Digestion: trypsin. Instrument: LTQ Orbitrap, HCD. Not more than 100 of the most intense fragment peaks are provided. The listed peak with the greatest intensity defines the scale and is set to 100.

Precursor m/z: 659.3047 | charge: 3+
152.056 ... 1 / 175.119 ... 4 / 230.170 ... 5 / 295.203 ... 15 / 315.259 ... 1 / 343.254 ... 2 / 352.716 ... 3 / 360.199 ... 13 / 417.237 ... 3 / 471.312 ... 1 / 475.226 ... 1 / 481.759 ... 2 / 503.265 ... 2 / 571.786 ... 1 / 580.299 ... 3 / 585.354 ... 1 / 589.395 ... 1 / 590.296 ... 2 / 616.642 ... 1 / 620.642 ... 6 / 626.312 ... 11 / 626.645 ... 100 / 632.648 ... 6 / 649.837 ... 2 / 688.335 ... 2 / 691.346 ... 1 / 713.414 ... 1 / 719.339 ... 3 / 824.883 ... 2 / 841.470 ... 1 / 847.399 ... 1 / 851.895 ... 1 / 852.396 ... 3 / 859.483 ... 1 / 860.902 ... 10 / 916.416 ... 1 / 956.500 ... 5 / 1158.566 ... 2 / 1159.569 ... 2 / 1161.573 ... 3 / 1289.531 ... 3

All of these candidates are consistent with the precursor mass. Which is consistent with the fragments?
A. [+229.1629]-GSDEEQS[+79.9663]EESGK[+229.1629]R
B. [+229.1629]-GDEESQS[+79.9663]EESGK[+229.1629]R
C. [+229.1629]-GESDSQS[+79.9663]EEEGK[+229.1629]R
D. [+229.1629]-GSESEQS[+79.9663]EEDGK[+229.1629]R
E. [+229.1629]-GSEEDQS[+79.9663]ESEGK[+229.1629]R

The answer is D. In terms of matched b and y ions, the counts are 3 for A, 3 for B, 4 for C, 10 for D and 4 for E.

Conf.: 0.99
Ion assignments:
175.119 → y1+ +R
589.395 → y3+ +GK[+229.1629]
295.203 → y3++
352.716 → y4++ +D
417.237 → y5++ +E
481.759 → y6++ +E
503.265 → b3+ +[+229.1629]-GSE
590.296 → b4+ +S
719.339 → b5+ +E
847.399 → b6+ +Q
580.299 → y8-H3PO4++
688.335 → y10-H3PO4++
916.416 → b7-H3PO4+
1289.531 → b10-H3PO4+
691.346 → a5+
626.645 → precursor-H3PO4+++
230.170 → intact tag